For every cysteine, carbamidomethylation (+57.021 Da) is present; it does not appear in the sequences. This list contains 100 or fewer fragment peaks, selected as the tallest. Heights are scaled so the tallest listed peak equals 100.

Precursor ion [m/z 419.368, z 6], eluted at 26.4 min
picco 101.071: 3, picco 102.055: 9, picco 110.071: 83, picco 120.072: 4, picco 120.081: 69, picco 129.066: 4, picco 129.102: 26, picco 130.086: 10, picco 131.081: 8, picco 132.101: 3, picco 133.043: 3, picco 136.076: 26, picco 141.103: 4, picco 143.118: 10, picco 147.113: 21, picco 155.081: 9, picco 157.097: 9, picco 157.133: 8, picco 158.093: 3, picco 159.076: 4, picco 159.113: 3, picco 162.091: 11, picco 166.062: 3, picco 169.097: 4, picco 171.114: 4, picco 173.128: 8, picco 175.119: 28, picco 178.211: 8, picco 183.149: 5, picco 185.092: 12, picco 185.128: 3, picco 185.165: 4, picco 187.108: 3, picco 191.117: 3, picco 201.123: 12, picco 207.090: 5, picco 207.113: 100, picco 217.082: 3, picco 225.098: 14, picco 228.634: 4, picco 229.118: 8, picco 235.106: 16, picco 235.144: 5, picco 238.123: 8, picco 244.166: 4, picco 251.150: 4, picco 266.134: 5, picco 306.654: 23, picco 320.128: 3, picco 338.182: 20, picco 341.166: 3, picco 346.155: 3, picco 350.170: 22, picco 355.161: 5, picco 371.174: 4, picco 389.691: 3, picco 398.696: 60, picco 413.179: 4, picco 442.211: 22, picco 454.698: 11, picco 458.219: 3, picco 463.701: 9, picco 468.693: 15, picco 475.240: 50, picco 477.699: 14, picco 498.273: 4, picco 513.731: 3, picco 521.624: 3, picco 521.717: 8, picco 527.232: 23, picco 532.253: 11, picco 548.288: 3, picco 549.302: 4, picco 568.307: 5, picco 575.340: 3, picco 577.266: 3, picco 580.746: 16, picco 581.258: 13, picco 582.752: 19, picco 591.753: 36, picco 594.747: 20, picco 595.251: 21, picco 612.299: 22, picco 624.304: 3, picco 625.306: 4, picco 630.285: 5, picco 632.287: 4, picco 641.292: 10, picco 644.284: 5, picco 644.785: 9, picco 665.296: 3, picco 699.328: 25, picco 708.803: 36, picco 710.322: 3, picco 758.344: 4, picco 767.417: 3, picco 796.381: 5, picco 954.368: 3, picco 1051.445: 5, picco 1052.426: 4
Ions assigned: 175.119 y1; 338.182 y2; 475.240 y3; 238.123 y3(2+); 612.299 y4; 306.654 y4(2+); 699.328 y5; 350.170 y5(2+); 796.381 y6; 398.696 y6(2+); 266.134 y6(3+); 442.211 y7(2+); 548.288 y9(2+); 235.106 b2; 1051.445 b9; 594.747 b10(2+); 644.284 b11(2+); 708.803 b12(2+); 758.344 b13(2+); 158.093 y1-NH3; 458.219 y3-NH3; 341.166 y5-H2O(2+); 389.691 y6-H2O(2+); 207.113 a2; 157.097 int. SP-CO; 159.113 int. SV-CO; 169.097 int. SV-H2O; 173.128 int. LS-CO; 185.092 int. SP; 187.108 int. SV; 201.123 int. LS; 207.090 int. SH-H2O; 217.082 int. ES; 225.098 int. SH; 229.118 int. VE; 102.055 imm E; 110.071 imm H; 120.081 imm F; 136.076 imm Y; 595.251 b10(2+) iso1
Candidate: SFESVDRDDHVEVLSPSHHYR
Assignment confidence: 99%
Alternatives: none found
Cleavages seen: 13 of 20
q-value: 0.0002

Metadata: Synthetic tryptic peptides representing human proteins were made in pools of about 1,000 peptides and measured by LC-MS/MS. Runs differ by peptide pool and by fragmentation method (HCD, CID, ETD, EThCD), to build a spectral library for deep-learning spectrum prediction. Sample conditions: run type: standard; material: synthetic tryptic peptide pool. Instrument: Orbitrap Fusion ETD (fragmentation by HCD). Material: synthetic peptides.